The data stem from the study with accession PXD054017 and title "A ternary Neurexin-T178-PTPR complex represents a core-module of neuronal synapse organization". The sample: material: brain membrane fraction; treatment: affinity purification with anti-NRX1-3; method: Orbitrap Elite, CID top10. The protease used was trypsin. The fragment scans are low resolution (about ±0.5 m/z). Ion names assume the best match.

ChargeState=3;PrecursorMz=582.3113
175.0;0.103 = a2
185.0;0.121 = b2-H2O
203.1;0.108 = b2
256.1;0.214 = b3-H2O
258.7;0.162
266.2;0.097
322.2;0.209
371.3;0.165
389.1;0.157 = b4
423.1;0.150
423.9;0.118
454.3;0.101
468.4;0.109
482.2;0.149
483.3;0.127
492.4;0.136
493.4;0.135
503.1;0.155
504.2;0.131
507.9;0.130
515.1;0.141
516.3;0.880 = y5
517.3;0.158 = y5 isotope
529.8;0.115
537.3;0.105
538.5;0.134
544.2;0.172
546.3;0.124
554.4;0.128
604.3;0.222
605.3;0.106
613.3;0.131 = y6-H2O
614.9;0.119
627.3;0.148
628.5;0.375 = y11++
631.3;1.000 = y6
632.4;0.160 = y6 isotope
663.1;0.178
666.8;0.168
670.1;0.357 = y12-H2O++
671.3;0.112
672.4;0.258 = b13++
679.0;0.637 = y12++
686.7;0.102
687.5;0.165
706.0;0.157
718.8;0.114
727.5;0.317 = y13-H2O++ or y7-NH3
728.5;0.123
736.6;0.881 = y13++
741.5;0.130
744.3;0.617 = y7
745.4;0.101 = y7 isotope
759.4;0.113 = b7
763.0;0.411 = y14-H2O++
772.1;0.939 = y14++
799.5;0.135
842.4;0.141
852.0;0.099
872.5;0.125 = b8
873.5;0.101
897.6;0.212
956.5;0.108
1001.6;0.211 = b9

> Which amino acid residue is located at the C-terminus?
K, that is, lysine.

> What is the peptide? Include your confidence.
DSADTLRLELDGGRVK (firm, 99%)

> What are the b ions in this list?
b2, b4, b7, b8, b9 and b13.